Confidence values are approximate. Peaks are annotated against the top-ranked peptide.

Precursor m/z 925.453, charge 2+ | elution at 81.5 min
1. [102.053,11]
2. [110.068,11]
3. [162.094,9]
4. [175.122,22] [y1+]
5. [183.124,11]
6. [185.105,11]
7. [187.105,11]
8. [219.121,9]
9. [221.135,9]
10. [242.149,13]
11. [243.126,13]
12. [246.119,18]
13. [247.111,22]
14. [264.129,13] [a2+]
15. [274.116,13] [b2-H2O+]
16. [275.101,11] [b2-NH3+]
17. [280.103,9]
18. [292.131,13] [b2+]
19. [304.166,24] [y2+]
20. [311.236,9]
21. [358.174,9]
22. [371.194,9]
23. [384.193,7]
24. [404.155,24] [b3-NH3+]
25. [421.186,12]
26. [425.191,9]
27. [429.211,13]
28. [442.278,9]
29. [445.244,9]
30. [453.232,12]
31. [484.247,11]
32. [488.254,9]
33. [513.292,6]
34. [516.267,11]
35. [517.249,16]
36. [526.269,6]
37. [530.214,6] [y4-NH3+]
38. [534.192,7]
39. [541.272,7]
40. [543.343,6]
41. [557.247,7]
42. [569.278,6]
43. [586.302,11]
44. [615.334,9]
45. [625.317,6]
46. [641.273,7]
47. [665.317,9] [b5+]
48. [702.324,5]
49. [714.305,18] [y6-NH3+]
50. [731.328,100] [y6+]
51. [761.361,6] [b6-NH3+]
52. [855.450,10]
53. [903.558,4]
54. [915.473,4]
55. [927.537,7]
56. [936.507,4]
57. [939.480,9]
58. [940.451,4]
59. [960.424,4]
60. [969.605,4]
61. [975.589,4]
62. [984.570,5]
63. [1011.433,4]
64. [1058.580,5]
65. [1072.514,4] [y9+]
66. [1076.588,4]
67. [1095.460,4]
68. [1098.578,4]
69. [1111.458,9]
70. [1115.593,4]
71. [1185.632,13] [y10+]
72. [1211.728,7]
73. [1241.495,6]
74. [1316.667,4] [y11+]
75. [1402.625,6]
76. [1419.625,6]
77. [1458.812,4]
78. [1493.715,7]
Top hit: QYELMIILDPSQDER
Conf.: 0.99
Lower-ranked matches: nothing close
Mods: none | Matched intensity: 35% | Backbone bonds with an ion: 7 of 14 | Source protein: Small ribosomal subunit protein bS6 (rpsF, Q8NLF9) | Protein's organism: Corynebacterium glutamicum | Observed mass: 1848.891 Da | Order not fixed by the main ion series: Q1-Y2, E3-L4, I7-D9, P10-D13

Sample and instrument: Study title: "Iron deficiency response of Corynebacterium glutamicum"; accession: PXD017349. The biological material was derived from Corynebacterium glutamicum ATCC 13032. Cells disrupted by bead beating; soluble proteins digested in solution with trypsin; ultrafiltered through a 10 kDa filter; nanoLC-MS/MS shotgun (DDA) and SWATH-MS on a TripleTOF 6600. Proteins were subjected to digestion with trypsin. Recorded on TripleTOF 6600.